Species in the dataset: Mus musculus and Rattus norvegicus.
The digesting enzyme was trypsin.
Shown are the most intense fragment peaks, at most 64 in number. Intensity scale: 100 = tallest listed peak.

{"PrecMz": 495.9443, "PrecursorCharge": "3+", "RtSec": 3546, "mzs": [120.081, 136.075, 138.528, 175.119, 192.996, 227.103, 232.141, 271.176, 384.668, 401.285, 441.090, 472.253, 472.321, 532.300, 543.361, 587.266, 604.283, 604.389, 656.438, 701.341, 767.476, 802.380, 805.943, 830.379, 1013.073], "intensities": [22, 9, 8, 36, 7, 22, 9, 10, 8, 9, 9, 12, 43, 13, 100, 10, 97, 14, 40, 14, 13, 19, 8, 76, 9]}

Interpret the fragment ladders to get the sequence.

Charge 3+ and m/z 495.9443 put the neutral mass of the precursor at 1484.811 Da.

y series read C-terminus first; origin at water plus a proton (19.018):
y1 175.119: +156.101 = R
y3 401.285: +226.166 = tentatively L/I + L/I
y4 472.321: +71.036 = A
y5 543.361: +71.040 = A
y6 656.438: +113.077 = L/I
Gap from the last y ion to MH+: 829.38 = a gap, left open

Here is the b series, read from the N-terminus and starting from a proton (1.007):
b? 604.283: +603.276 = a gap, left open
b? 701.341: +97.058 = P
b? 830.379: +129.038 = E

The steps fix <gap 603.276>PELAA<gap 226.166>R, where a mass stands for residues that they leave open. Each L may be isoleucine.

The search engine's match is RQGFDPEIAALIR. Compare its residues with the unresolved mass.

603.276: RQGFD, 603.277 by calculation
226.166: LI, 226.168 by calculation
The whole peptide comes to 1484.810 Da, against 1484.811 measured.

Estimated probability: 0.99
Peak identities: 120.081 immonium F; 175.119 y1; 227.103 PE internal; 271.176 y2-NH3; 401.285 y3; 472.321 y4; 543.361 y5; 587.266 b5-NH3; 604.283 b5; 656.438 y6; 701.341 b6; 767.476 y7-H2O; 802.380 a7; 830.379 b7